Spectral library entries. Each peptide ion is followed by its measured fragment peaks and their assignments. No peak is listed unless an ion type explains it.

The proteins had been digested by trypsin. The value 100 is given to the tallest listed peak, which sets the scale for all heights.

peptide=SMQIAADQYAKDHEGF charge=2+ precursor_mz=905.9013
(347.132 100%) b3 / (432.222 16%) a4 / (460.217 37%) b4 / (489.205 33%) y4 / (531.252 84%) b5 / (604.235 15%) y5 / (717.316 16%) b7 / (823.362 27%) b15^2
(1209.515 25%) y10 / (1574.711 38%) y14-H2O / (1588.696 78%) b14
Posterior probability: 0.99

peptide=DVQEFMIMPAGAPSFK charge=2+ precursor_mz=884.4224
(343.154 6%) b3 / (455.173 7%) b4-NH3 / (472.197 89%) b4 / (478.258 27%) y4 / (591.276 7%) a5 / (606.319 44%) y6 / (619.263 58%) b5 / (722.315 7%) a6
(750.313 37%) b6 / (774.406 100%) y8 / (777.371 6%) y14^2 / (845.387 6%) b7-H2O / (863.395 10%) b7 / (905.454 66%) y9 / (994.453 10%) b8 / (1018.537 24%) y10
(1149.600 6%) y11
Posterior probability: 0.99

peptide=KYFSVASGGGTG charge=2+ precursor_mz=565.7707
(259.099 13%) int(SGGG) / (273.114 28%) y4-H2O / (330.134 20%) y5-H2O / (348.149 11%) y5 / (411.706 31%) b8-H2O^2 / (417.168 27%) y6-H2O / (435.176 24%) y6 / (439.227 44%) b3
(449.225 16%) b9^2 / (469.226 10%) b10-NH3^2 / (477.732 9%) b10^2 / (488.205 51%) y7-H2O / (506.212 75%) y7 / (526.256 12%) b4 / (528.256 22%) b11^2 / (556.766 55%) precursor-H2O^2
(625.327 60%) b5 / (674.301 19%) y9-H2O / (678.362 39%) b6-H2O / (692.318 23%) y9 / (696.364 41%) b6 / (783.396 39%) b7 / (821.381 12%) y10-H2O / (840.416 17%) b8
(897.446 40%) b9 / (936.464 11%) b10-H2O / (954.466 100%) b10
Posterior probability: 0.99